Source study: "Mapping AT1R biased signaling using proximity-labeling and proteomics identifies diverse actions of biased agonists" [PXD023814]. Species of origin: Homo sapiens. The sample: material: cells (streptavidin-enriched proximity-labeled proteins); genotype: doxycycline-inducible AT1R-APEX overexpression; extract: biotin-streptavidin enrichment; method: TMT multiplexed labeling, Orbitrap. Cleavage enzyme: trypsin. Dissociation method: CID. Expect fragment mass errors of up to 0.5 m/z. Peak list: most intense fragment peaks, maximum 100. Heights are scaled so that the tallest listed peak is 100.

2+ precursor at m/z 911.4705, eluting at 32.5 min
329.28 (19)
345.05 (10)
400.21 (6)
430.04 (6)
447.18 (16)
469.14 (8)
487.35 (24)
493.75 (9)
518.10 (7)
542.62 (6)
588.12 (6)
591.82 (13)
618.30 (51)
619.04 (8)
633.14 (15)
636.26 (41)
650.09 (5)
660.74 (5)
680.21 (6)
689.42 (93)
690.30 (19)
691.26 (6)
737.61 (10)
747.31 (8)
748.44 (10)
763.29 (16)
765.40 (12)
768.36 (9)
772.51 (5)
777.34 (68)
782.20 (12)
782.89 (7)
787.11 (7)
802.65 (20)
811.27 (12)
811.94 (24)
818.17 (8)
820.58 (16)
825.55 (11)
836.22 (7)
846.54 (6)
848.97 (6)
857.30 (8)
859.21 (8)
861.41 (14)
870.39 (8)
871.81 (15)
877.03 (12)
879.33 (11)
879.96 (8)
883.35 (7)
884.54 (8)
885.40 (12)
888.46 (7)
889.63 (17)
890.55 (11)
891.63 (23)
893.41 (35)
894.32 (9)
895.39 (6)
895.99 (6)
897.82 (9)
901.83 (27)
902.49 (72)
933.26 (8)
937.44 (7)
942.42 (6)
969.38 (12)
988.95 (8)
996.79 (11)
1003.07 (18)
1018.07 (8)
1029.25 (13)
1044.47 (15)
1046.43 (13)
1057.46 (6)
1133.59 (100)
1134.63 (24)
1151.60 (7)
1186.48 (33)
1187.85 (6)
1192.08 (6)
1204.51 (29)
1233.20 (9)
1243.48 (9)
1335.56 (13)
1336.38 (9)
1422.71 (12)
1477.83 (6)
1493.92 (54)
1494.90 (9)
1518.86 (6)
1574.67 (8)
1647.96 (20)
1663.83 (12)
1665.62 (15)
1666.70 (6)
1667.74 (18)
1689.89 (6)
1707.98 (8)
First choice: [TMT6plex]-VASMAPVTAEGFQER, firm
Mods: a TMT 6/10/11-plex tag on the N-terminus
Chemical formula: C76[13C]4H129N20[15N]O25S
Theoretical neutral mass: 1820.9294 Da
Intensity explained: 45%
Source protein: Cytoplasmic 60S subunit biogenesis factor ZNF622 (ZNF622, Q969S3)
Position in protein: 36-50
Species: Homo sapiens
Precursor neutral mass: 1820.926 Da
Fragment matches: y5 at 636.26 | y6 at 765.40 | y7 at 836.22 | y8 at 937.44 | y10 at 1133.59 | y11 at 1204.51 | y12 at 1335.56 | y13 at 1422.71 | y14 at 1493.92 | b1 at 329.28 | b2 at 400.21 | b3 at 487.35 | b4 at 618.30 | b5 at 689.42 | b7 at 885.40 | b9 at 1057.46 | b10 at 1186.48 | b13 at 1518.86 | b14 at 1647.96 | y6-17 at 748.44 | b6-18 at 768.36 | precursor-18^2 at 902.49 | b5+i at 690.30 | y10+i at 1134.63 | y12+i at 1336.38 | y14+i at 1494.90